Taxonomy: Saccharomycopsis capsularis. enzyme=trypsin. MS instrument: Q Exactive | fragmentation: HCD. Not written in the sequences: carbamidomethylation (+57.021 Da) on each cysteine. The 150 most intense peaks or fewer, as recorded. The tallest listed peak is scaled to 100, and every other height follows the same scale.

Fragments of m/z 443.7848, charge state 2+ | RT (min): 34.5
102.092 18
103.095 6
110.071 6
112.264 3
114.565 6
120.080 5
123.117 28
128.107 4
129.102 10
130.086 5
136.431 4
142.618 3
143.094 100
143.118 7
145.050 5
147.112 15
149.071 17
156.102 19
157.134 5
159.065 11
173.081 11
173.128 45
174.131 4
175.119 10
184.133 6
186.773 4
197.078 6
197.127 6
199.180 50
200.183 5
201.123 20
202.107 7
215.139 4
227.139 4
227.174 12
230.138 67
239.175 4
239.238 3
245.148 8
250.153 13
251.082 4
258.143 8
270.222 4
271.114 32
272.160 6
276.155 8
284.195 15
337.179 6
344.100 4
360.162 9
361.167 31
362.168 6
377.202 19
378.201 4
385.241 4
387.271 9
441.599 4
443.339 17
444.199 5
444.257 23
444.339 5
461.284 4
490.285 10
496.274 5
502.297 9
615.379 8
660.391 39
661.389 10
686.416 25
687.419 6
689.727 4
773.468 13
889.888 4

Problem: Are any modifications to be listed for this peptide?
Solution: Negative.

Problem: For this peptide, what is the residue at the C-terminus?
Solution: Residue: lysine (K).

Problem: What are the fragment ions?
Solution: [(147.11, "y1"), (276.16, "y2"), (377.20, "y3"), (490.29, "y4"), (660.39, "y6"), (773.47, "y7"), (227.17, "b2"), (284.20, "b3"), (129.10, "y1-H2O"), (130.09, "y1-NH3"), (258.14, "y2-H2O"), (199.18, "a2"), (385.24, "int. GLLT"), (200.18, "a2 iso1"), (661.39, "y6 iso1")]

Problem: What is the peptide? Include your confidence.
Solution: ILGLLTEK
Chance of being right: 99%

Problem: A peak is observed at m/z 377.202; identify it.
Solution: At m/z 377.202 the ion is y3, which denotes the last 3 residues (TEK), charge 1+.

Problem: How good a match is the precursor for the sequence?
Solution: The computed m/z is 443.7840; the error is therefore +1.7 ppm.